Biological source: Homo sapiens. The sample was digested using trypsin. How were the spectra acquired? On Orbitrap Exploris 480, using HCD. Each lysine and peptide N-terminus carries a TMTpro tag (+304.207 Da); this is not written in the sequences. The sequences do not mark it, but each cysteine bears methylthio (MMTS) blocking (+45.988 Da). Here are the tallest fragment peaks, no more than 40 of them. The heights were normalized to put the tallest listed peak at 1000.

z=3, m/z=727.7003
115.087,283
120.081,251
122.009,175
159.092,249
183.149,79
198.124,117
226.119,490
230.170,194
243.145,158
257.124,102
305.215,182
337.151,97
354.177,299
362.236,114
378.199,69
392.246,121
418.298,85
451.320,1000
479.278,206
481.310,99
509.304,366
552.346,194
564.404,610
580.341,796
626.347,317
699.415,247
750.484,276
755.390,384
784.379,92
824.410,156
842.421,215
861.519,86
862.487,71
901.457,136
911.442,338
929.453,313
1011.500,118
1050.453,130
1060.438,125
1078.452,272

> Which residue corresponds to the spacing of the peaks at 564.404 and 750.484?
The difference is 186.080, which corresponds to tryptophan (W), residue mass 186.079.

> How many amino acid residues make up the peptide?
13 amino acid residues.

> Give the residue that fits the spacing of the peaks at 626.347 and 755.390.
A difference of 129.043 is observed; it matches glutamate (E), residue mass 129.043.

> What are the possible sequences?
#1 SSFESSCPQQWIK (very high)

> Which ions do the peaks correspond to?
y1 +K 451.320
y2 +I 564.404
y3 +W 750.484
b1 +S 392.246
b2 +S 479.278
b3 +F 626.347
b4 +E 755.390
b5 +S 842.421
b6 +S 929.453
b7 +C 1078.452
y4-17 861.519
b5-18 824.410
b6-18 911.442
b7-18 1060.438
a6 901.457
a7 1050.453
int. PQ-28 198.124
int. PQ 226.119
int. QQ 257.124
int. PQQ 354.177
F immonium 120.081
W immonium 159.092
cleaved tag 305.215